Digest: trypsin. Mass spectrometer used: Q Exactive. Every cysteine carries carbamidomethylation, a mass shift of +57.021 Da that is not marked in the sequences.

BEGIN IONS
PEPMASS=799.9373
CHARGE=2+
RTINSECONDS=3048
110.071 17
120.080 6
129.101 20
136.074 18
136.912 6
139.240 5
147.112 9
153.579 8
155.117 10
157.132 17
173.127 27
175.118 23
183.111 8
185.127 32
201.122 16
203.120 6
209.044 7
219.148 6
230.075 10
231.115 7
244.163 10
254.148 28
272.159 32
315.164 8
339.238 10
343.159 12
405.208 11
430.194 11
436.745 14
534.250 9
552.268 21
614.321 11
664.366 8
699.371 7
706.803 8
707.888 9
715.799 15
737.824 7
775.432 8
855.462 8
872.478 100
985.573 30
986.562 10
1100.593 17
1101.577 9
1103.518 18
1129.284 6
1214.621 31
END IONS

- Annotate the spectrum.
  157.132 a2; 173.127 int(SI-28); 175.118 y1; 183.111 int(SI-18); 185.127 b2; 201.122 int(SI); 230.075 int(ND); 244.163 a3; 254.148 b3-18; 272.159 b3; 315.164 int(SIN); 339.238 int(PIK); 343.159 int(IND); 405.208 y3; 430.194 int(SIND); 436.745 y7^2; 534.250 y4; 614.321 b6; 664.366 y11^2; 699.371 y12-17^2; 707.888 y12^2; 775.432 y6; 855.462 y7-17; 872.478 y7; 985.573 y8; 1100.593 y9; 1214.621 y10

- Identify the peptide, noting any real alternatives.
  IASINDLPIKETER [confident]

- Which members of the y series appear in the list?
  y1, y3, y4, y6, y7, y8, y9, y10, y11 and y12.